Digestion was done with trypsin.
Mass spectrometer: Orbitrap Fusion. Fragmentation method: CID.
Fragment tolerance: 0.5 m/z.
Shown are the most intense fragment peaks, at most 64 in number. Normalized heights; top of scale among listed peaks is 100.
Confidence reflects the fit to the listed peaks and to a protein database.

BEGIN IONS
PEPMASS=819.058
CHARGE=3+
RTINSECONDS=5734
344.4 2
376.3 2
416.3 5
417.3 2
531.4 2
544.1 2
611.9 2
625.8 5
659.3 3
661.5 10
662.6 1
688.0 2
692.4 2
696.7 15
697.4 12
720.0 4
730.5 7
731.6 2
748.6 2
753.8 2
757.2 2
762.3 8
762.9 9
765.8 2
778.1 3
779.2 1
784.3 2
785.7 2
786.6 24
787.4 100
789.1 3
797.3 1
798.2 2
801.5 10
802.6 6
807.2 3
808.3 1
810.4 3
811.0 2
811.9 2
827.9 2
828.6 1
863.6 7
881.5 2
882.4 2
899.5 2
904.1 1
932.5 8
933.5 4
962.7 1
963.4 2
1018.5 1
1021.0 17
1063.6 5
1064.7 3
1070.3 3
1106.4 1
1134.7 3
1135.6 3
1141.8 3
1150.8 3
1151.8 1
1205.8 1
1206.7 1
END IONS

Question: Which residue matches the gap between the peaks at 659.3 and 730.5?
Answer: A residue mass of 71.0, that of alanine (A), matches the observed gap of 71.2.

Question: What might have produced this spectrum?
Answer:
  (tmt)-ADRDESSPYAAMMAAQDVAAR | confident

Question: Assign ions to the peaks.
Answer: y5 = 531.4, b9(2+) = 625.8, y6 = 659.3, b10(2+) = 661.5, b11-H2O(2+) = 688.0, b11(2+) = 696.7, y7 = 730.5, y7 iso1 = 731.6, y8 = 801.5, y8 iso1 = 802.6, b14(2+) = 863.6, y9 = 932.5, y10 = 1063.6, y10 iso1 = 1064.7, b18(2+) = 1070.3, y11 = 1134.7

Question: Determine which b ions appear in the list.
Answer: b9, b10, b11, b14 and b18.

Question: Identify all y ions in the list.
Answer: y5, y6, y7, y8, y9, y10 and y11.